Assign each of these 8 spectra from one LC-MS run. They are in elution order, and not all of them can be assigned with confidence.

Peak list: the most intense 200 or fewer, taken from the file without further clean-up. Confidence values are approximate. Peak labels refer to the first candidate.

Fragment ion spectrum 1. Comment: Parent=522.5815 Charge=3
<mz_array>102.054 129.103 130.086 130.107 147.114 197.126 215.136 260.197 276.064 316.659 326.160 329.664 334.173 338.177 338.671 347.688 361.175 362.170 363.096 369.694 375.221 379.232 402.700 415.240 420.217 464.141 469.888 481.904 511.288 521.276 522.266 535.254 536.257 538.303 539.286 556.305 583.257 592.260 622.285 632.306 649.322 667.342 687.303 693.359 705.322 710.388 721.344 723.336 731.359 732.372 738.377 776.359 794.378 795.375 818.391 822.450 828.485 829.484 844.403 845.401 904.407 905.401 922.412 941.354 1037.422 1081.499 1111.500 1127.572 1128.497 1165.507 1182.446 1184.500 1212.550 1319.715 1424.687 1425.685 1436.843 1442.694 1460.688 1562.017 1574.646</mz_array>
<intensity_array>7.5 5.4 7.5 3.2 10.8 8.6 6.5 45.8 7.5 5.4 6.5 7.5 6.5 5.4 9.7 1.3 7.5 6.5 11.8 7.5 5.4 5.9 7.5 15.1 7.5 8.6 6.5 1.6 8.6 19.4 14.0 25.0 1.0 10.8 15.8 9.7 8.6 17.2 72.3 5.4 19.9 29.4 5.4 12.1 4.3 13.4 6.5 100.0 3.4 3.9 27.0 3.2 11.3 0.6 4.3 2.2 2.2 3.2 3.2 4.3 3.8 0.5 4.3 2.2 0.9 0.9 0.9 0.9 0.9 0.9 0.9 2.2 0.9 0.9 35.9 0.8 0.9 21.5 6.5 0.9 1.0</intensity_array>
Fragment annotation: none made
Leading candidate: not identified

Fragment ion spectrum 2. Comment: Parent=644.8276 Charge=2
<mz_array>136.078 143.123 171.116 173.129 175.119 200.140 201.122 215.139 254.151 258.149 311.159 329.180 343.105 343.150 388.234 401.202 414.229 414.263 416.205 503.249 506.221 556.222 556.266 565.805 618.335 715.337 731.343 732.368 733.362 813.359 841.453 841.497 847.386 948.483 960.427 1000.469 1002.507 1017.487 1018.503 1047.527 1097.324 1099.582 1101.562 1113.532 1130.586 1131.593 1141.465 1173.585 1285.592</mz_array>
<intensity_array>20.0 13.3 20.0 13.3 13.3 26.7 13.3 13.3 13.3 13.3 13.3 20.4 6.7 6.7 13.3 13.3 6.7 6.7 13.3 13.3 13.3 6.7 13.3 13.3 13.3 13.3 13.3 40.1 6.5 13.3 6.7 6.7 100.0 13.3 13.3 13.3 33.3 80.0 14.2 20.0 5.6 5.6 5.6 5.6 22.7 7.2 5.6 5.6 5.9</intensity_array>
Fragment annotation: none made
Leading candidate: no peptide assigned

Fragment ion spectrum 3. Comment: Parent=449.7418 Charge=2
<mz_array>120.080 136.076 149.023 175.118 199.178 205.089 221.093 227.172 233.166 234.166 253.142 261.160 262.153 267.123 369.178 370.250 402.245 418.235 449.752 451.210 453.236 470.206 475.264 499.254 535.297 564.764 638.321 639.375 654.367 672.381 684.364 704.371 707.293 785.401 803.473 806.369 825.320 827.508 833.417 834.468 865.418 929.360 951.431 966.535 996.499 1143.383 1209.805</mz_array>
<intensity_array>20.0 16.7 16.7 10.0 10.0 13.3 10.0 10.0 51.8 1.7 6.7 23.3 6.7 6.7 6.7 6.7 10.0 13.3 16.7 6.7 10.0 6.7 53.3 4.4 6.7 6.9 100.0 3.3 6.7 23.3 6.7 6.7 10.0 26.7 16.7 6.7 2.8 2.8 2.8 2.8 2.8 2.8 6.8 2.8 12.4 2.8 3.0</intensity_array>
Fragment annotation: 175.118 -> y1 +R; 418.235 -> y4 +SGV; 475.264 -> y5 +G; 638.321 -> y6 +Y; 785.401 -> y7 +F; 261.160 -> b2 +LF; 233.166 -> a2; 221.093 -> int YG; 120.080 -> Imm-F; 136.076 -> Imm-Y
Leading candidate: LFYGSGVR
Assignment confidence: strong, 90%
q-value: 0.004

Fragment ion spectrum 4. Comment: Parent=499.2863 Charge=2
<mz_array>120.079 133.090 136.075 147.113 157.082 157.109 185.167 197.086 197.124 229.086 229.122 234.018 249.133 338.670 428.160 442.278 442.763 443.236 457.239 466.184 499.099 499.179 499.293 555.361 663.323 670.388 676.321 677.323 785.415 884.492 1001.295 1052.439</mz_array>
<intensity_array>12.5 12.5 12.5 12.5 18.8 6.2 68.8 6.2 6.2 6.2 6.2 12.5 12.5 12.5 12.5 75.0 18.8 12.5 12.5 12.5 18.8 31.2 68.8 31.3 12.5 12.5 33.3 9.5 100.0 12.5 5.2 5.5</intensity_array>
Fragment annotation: 442.278 -> y4; 555.361 -> y5 +I; 670.388 -> y6 +D; 785.415 -> y7 +D; 157.109 -> y1-H2O; 185.167 -> a2
Leading candidate: IVDDIPGLR
Assignment confidence: very strong, 98%
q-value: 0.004

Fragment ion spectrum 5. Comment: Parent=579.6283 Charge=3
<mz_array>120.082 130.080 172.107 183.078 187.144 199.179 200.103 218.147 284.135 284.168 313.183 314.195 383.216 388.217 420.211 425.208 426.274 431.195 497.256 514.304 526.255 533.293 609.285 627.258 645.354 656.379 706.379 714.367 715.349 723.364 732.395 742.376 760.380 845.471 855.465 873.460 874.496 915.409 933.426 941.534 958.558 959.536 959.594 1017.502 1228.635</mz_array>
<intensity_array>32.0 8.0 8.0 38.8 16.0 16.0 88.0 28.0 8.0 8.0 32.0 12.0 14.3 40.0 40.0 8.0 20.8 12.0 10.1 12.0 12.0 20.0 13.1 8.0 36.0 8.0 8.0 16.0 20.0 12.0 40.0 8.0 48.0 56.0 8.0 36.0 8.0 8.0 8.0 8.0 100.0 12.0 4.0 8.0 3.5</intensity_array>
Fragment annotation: none made
Leading candidate: none found

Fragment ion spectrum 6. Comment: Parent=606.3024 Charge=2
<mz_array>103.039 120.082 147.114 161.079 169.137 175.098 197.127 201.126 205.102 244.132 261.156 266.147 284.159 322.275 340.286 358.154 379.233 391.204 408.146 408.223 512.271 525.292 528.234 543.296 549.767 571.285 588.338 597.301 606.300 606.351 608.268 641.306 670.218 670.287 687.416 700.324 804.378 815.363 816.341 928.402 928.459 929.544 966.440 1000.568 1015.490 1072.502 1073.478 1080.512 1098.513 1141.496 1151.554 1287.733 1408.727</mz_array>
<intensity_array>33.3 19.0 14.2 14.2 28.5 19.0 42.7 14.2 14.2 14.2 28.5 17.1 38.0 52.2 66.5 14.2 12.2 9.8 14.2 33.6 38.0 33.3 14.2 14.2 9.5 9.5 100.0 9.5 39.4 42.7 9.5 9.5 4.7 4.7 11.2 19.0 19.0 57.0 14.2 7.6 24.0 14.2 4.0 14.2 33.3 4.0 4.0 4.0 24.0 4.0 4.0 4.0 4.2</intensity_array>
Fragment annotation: none made
Leading candidate: not identified

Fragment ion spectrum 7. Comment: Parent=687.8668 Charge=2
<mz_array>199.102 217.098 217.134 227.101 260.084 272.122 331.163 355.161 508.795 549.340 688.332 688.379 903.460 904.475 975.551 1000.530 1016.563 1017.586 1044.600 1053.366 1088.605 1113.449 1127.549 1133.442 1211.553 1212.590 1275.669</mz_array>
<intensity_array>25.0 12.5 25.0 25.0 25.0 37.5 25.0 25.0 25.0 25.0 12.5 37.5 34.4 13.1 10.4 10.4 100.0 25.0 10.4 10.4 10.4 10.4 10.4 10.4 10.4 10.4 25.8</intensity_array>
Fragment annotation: 549.340 -> y5; 1016.563 -> y9; 508.795 -> y9++; 1275.669 -> y12 +GDS; 272.122 -> b3 +VGD; 355.161 -> int PEQ
Leading candidate: VGDSPEQIAAFLK
Assignment confidence: moderate, 80%
Runners-up: something else, very weak, 20%

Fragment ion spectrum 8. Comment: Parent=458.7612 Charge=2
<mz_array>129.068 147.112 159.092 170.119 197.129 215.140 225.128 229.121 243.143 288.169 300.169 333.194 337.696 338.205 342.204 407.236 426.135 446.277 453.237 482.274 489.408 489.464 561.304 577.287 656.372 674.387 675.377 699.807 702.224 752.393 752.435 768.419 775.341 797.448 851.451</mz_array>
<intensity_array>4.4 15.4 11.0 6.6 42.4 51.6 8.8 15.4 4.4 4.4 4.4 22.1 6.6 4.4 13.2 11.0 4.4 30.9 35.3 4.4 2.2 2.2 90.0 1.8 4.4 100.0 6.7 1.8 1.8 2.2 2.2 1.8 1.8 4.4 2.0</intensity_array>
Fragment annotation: 147.112 -> y1 +K; 333.194 -> y2 +W; 446.277 -> y3 +L; 561.304 -> y4 +D; 674.387 -> y5 +L; 337.696 -> y5++; 656.372 -> y5-H2O; 225.128 -> b2-H2O; 338.205 -> b3-H2O; 453.237 -> b4-H2O; 752.393 -> b6-H2O; 215.140 -> a2; 300.169 -> int LW; 342.204 -> int ILD; 159.092 -> Imm-W
Leading candidate: EILDLWK
Assignment confidence: strong, 85%
Runners-up: ELLDWLK, very weak, 5%
Different peptides fit this precursor.
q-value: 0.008

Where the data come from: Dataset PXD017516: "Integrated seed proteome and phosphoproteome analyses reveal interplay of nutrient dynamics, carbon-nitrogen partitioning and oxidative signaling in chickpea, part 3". Organism(s): Cicer arietinum. The protein sample was treated with trypsin for digestion. The spectra were recorded on TripleTOF 6600.